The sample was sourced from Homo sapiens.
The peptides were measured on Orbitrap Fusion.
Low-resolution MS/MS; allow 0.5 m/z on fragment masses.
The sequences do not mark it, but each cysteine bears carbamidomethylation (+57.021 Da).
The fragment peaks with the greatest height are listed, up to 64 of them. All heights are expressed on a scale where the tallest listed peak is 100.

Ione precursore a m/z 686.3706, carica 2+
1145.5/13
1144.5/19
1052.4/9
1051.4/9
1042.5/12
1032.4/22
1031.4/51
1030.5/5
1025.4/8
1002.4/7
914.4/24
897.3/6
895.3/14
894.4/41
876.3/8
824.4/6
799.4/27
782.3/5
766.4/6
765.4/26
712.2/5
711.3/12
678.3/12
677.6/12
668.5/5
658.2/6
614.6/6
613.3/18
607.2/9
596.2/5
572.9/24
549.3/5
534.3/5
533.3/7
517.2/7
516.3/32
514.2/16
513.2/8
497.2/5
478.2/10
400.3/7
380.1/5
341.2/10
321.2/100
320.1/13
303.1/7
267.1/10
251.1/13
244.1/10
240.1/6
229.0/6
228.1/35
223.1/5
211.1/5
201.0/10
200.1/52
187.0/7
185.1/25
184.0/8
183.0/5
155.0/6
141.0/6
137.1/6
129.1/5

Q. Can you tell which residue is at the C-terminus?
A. The residue is arginine (R).

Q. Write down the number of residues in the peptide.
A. The peptide is 11 residues long.

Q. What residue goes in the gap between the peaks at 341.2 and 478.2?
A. That is a gap of 137.0, so it matches histidine (H) (residue mass 137.1).

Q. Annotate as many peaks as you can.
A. 185.1 y1 +R[+10.0083] | 321.2 y2 +K[+8.0142] | 549.3 y4 +ID | 678.3 y5 +E | 765.4 y6 +S | 894.4 y7 +E | 1031.4 y8 +H | 516.3 y8(2+) | 1144.5 y9 +L | 572.9 y9(2+) | 228.1 b2 +NI | 341.2 b3 +L | 478.2 b4 +H | 607.2 b5 +E | 1051.4 b9 | 303.1 y2-H2O | 876.3 y7-H2O | 211.1 b2-NH3 | 200.1 a2 | 677.6 prec-H2O(2+) | 766.4 y6 M+1 | 895.3 y7 M+1 | 1032.4 y8 M+1 | 1145.5 y9 M+1

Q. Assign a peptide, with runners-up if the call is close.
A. NILHESEIDK[+8.0142]R[+10.0083]
Match confidence: 99%

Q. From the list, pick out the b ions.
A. b2, b3, b4, b5 and b9.

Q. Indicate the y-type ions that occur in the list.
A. y1, y2, y4, y5, y6, y7, y8 and y9.

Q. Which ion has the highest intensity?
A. Assignment for m/z 321.2: y2, i.e. the last 2 residues (KR), charge 1+.